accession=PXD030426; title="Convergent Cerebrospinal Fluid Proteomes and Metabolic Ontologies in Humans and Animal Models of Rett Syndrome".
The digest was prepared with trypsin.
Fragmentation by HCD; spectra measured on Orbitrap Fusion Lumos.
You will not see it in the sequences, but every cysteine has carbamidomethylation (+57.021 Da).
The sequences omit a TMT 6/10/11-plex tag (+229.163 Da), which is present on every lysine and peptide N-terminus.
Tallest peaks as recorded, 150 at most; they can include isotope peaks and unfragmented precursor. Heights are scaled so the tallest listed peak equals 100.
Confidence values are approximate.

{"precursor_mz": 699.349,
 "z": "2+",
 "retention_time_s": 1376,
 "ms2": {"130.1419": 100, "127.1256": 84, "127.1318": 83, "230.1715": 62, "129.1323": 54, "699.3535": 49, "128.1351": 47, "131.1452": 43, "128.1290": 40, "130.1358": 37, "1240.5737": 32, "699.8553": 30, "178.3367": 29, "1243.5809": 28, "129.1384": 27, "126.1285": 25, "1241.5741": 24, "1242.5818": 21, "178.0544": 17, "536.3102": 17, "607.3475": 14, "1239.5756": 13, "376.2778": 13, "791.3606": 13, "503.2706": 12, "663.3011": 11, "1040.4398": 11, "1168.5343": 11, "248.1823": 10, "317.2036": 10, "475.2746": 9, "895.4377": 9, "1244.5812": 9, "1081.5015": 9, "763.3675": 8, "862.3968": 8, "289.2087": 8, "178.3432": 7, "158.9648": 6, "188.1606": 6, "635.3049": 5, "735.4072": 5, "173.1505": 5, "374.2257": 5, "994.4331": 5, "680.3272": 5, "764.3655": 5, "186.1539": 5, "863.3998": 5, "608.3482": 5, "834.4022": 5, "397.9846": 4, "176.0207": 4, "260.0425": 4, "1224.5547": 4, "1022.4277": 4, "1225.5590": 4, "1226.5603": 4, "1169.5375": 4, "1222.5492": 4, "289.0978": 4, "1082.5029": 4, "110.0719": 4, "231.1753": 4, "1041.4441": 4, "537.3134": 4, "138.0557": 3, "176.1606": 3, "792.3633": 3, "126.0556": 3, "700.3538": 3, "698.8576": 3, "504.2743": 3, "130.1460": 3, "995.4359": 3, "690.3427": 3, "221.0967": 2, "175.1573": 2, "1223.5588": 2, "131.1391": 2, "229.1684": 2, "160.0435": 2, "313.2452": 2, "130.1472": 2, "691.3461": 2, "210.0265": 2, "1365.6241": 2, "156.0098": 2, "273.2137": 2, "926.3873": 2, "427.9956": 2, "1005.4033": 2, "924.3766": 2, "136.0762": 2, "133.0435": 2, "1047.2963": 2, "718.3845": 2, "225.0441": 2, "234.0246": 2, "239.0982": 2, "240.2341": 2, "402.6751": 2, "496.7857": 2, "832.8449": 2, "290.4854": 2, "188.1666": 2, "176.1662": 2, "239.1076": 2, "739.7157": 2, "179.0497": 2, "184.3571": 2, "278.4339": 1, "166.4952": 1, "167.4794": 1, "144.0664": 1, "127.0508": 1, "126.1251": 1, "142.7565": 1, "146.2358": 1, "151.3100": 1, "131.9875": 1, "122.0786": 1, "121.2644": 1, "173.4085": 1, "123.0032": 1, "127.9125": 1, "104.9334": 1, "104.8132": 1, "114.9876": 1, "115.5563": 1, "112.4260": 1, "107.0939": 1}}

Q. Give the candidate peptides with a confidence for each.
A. SGECQACK (99%)

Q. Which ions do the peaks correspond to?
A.
130.1419 reporter
127.1256 reporter
127.1318 reporter
230.1715 cleaved tag
129.1323 reporter
699.3535 precursor^2+
128.1351 reporter
131.1452 reporter
128.1290 reporter
130.1358 reporter
699.8553 precursor^2+ isotope
129.1384 reporter
126.1285 reporter
536.3102 y2
607.3475 y3
376.2778 y1
791.3606 b5
503.2706 b3
663.3011 b4
317.2036 b1
475.2746 a3
895.4377 y5
1081.5015 y7
763.3675 a5
862.3968 b6
289.2087 a1
635.3049 a4
735.4072 y4
374.2257 b2
994.4331 a7
764.3655 a5 isotope
863.3998 b6 isotope
608.3482 y3 isotope
834.4022 a6
1022.4277 b7
1082.5029 y7 isotope
231.1753 cleaved tag isotope
537.3134 y2 isotope
792.3633 b5 isotope
700.3538 precursor^2+ 2nd isotope
504.2743 b3 isotope
130.1460 reporter
995.4359 a7 isotope
690.3427 precursor-H2O^2+
131.1391 reporter
130.1472 reporter
1005.4033 b7-NH3
133.0435 Imm-C(cam)
718.3845 y4-NH3
126.1251 reporter

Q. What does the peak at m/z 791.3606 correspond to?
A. At m/z 791.3606 the ion is b5, which denotes the first 5 residues (SGECQ), charge 1+.

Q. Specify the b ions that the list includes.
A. b1, b2, b3, b4, b5, b6 and b7.